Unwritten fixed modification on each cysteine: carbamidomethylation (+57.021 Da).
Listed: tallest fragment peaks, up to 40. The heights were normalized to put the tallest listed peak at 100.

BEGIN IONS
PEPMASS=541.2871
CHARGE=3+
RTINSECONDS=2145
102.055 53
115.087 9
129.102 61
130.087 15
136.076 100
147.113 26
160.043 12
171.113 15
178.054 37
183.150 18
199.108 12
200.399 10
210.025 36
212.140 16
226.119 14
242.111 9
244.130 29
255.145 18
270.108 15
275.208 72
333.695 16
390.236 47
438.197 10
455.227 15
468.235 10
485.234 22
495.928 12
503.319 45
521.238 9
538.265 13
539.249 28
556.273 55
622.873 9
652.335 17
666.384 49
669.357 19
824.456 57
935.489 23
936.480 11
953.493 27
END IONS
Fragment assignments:
147.113,y1 +K
275.208,y2 +K
390.236,y3 +D
503.319,y4 +I
666.384,y5 +Y
333.695,y5(2+)
824.456,y7 +GT
953.493,y8 +E
199.108,b2 +TP
485.234,b4 +R(+0.98)E
556.273,b5 +A
669.357,b6 +I
129.102,y1-H2O
130.087,y1-NH3
935.489,y8-H2O
538.265,b5-H2O
539.249,b5-NH3
652.335,b6-NH3
171.113,a2
244.130,int. DK
255.145,int. PR(+0.98)
455.227,int. PR(+0.98)EA
102.055,immonium E
136.076,immonium Y
Sequences that fit: {"TPR(+0.98)EAIEGTYIDKK": 0.45}
Precursor neutral mass: 1620.839 Da

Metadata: Peptides were produced with trypsin as the protease. MS2 spectra: HCD, acquired on Q Exactive.